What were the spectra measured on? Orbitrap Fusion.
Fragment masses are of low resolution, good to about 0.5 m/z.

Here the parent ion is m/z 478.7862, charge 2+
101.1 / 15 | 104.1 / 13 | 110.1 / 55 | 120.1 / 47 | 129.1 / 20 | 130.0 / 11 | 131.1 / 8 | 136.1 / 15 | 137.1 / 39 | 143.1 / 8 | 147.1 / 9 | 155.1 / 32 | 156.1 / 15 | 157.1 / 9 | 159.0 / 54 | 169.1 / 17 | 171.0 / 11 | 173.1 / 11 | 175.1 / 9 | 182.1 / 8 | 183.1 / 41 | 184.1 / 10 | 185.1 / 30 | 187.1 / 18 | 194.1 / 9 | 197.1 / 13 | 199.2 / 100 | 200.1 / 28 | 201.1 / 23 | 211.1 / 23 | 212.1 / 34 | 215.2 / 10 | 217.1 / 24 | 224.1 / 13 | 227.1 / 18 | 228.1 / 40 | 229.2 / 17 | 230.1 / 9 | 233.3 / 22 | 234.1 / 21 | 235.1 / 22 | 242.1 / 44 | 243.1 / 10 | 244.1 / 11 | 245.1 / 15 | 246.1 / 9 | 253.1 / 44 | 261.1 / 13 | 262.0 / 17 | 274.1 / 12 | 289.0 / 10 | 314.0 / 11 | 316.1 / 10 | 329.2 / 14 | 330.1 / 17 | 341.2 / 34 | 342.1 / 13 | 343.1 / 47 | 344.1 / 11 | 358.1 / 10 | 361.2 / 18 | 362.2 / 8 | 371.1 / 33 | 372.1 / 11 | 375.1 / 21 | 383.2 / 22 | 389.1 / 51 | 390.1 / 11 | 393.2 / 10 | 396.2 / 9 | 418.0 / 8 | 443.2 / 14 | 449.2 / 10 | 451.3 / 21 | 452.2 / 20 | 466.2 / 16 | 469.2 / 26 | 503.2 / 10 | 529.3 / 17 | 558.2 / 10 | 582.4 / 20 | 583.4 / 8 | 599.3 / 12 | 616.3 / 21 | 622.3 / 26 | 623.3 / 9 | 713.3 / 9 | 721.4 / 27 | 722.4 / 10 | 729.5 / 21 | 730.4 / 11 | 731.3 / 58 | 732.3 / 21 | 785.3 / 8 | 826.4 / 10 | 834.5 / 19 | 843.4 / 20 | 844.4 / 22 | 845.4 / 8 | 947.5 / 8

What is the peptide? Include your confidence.
- LNFIQVSK(+8.01) (firm)

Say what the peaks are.
155.1,y1+ +K(+8.01)
242.1,y2+ +S
341.2,y3+ +V
469.2,y4+ +Q
582.4,y5+ +I
729.5,y6+ +F
843.4,y7+ +N
228.1,b2+ +LN
375.1,b3+ +F
616.3,b5+ +IQ
137.1,y1-H2O+
224.1,y2-H2O+
451.3,y4-H2O+
211.1,b2-NH3+
358.1,b3-NH3+
599.3,b5-NH3+
785.3,b7-NH3+
120.1,imm. F
583.4,y5+ isotope
730.4,y6+ isotope

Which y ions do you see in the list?
y1, y2, y3, y4, y5, y6 and y7.